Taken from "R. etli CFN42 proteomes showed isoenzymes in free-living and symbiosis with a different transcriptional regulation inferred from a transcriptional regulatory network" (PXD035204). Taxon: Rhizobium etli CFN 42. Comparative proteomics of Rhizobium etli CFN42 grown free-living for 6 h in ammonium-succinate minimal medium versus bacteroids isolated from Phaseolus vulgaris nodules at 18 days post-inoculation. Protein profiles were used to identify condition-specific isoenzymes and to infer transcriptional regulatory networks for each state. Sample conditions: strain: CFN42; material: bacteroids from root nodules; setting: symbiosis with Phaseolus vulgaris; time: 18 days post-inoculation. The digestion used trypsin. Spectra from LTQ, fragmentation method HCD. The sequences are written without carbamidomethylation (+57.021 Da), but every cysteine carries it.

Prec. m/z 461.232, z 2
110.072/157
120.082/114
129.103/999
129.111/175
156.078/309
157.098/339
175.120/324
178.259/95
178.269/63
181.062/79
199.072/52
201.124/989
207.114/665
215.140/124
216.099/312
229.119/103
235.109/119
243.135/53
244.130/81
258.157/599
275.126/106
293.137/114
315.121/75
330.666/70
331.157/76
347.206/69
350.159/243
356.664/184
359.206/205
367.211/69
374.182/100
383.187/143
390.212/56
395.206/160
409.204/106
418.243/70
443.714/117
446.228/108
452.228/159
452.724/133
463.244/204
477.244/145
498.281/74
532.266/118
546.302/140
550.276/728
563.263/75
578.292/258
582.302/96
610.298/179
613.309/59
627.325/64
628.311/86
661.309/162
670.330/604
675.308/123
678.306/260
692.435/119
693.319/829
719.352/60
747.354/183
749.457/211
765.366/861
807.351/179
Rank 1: SFGDRPSR
Conf.: 95%
Not ruled out: nothing close
Modified residues: none
Theoretical neutral mass: 920.4464 Da
Share of listed intensity explained: 23%
Bond coverage: 4 of 7
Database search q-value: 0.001
Source protein: Pseudouridine synthase (rluB, Q2KBZ0)
Position in protein: 458-465
Taxon: Rhizobium etli
Stretches of unproven order: S1-F2, G3-D4, P6-S7
Matched peaks: 175.120: y1, 359.206: y3, 258.157: y4^2, 235.109: b2, 563.263: b5, 498.281: y4-NH3, 613.309: y5-NH3, 670.330: y6-NH3, 409.204: y7-NH3^2, 207.114: a2, 452.228: prec-H2O^2, 452.724: prec-NH3^2, 120.082: Imm-F